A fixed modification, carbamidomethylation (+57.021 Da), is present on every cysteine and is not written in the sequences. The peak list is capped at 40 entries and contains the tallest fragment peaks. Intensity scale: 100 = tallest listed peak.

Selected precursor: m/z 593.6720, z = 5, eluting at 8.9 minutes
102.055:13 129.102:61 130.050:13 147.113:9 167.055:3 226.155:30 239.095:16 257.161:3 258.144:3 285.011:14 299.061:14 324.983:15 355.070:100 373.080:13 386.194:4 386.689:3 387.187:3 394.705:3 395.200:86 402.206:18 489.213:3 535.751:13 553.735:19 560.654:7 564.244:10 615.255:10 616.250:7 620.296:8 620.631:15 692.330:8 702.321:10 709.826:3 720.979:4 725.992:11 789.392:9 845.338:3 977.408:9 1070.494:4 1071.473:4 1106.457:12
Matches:
- [Acetyl]-SSDDKSKSNDPKTEPKNCDPKCEQK [probable, 90%]
Chemical formula: C118H194N36O49S2
Monoisotopic mass: 2963.3237 Da
Explained intensity: 51%
Source protein: Late cornified envelope-like proline-rich protein 1 (LELP1, Q5T871)
Protein's organism: Homo sapiens
Order not shown by the fragments: S2-D10, P11-E14, P15-D19, P20-K21, C22-Q24
Labelled peaks:
ion	m/z
y(1)	147.11
y(4)	564.24
y(6)	789.39
y(6) 2+	395.20
y(11) 2+	702.32
y(15) 3+	620.30
b(1)	130.05
b(10)	1106.46
b(10) 2+	553.74
b(19) 3+	725.99
y(1)-H2O	129.10
y(2)-H2O	257.16
y(2)-NH3	258.14
y(3)-NH3	387.19
y(6)-H2O 2+	386.19
y(6)-NH3 2+	386.69
a(1)	102.06
int. PKNCD	615.26
y(15) 3+ isotope	620.63

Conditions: Sample source (organism): Homo sapiens. Sample conditions: material: ejaculated spermatozoa. The peptides come from proteins digested with trypsin. Tandem mass spectra were obtained by HCD.